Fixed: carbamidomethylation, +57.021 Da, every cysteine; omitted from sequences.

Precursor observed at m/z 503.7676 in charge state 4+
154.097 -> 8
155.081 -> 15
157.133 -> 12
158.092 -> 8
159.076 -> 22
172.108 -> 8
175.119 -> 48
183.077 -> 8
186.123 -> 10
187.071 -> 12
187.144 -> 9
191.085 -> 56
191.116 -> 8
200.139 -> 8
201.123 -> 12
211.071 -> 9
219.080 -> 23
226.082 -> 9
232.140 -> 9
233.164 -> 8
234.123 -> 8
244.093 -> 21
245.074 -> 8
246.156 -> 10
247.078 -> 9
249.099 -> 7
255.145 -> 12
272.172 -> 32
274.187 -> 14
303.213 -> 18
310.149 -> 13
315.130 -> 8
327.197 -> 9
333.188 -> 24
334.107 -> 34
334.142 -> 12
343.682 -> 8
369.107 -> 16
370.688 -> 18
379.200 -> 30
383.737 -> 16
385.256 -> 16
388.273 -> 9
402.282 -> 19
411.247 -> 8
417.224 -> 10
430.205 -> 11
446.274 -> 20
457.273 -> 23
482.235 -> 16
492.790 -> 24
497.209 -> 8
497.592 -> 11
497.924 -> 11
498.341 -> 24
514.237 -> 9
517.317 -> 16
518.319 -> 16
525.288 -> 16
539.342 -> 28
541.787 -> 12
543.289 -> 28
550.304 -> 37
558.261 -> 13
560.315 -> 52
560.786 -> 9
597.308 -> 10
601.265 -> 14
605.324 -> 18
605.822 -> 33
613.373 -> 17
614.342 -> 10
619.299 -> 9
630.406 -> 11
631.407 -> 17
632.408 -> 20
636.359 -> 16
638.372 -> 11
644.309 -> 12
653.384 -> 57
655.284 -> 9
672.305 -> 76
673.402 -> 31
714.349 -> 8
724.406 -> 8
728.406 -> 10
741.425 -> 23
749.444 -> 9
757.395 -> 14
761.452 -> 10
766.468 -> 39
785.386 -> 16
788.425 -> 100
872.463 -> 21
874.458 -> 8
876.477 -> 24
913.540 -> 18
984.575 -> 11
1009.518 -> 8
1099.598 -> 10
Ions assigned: b6 = 672.305 | y5 = 653.384 | y6 = 766.468 | y9++ = 550.304 | y10-NH3++ = 605.822 | y4 = 539.342 | y8++ = 492.790 | y7++ = 457.273 | b2 = 159.076 | y3 = 402.282 | y2 = 303.213 | y10-H2O++ = 605.324 | y7 = 913.540 | y6++ = 383.737 | b7 = 785.386 | y3-NH3 = 385.256 | y5-NH3 = 636.359 | a7 = 757.395 | b5 = 558.261 | a6 = 644.309 | y9-NH3++ = 541.787 | int(DAF) = 334.142 | b4 = 430.205 | y8 = 984.575 | y9 = 1099.598 | b6-NH3 = 655.284 | y5++ = 327.197 | int(DRQN) = 514.237 | y6-NH3 = 749.444 | int(QDA) = 315.130
Rank 1: ASDRQNLQDAFLNHVRK (near certain)
Modified residues: none
Chemical formula: C85H138N30O27
Monoisotopic mass: 2011.0348 Da
Precursor error: +3.2 ppm
From protein: RNA-binding protein Hfq (hfq, Q5LRP4)
Taxon: Ruegeria pomeroyi
Neutral mass: 2011.041 Da
Residues the ladder does not order: A1-S2, D3-R4, R16-K17
Probably co-isolated: SMDLNLTGR, 2+, precursor 503.75. Ions: y1 = 175.119 | b2 = 219.080 | y2 = 232.140 | y3 = 333.188 | b3 = 334.107 | y4 = 446.274 | y5 = 560.315 | y6 = 673.402 | y7 = 788.425

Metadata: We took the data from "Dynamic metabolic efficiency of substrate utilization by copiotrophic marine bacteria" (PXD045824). Species in the dataset: Alteromonas macleodii and Ruegeria pomeroyi DSS-3. The protease here was trypsin. Source instrument: Orbitrap Fusion.